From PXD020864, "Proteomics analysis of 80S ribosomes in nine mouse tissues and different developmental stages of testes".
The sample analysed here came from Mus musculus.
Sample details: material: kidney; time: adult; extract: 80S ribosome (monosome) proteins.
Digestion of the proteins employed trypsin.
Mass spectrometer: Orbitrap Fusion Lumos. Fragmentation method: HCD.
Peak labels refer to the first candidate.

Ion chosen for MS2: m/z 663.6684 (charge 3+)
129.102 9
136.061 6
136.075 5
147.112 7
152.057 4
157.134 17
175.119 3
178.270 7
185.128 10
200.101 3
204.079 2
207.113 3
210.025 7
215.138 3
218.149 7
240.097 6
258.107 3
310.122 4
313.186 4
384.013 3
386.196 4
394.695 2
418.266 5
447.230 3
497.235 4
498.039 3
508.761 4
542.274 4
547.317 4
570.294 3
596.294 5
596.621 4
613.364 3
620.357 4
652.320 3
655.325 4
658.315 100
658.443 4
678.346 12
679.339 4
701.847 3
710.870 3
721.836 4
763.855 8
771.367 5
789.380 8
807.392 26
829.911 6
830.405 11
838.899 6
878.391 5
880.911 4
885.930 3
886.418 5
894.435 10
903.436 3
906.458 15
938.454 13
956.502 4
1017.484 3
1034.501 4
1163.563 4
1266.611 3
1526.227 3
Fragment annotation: y1-H2O (129.102), y1 (147.112), a2 (157.134), b2 (185.128), internal-AQ (200.101), y2 (218.149), internal-QE-H2O (240.097), internal-QE (258.107), b3 (313.186), y4 (418.266), y9-H2O++ (508.761), b9++ (542.274), y5 (547.317), b5 (570.294), y6 (678.346), y12-NH3++ (701.847), y7-H2O (789.380), y7 (807.392), y14-H2O++ (829.911), y14-NH3++ (830.405), y14++ (838.899), b15++ (886.418), y15-NH3++ (894.435), y8 (906.458), y16++ (938.454), y9-NH3 (1017.484), y9 (1034.501), y10 (1163.563)
Peptide call: LAQQEKQEQVEMESLAK, probability 99%
Calculated mass: 1987.9885 Da
Error: -2.6 ppm
Bond coverage: 13 of 16
Protein's organism: Mus musculus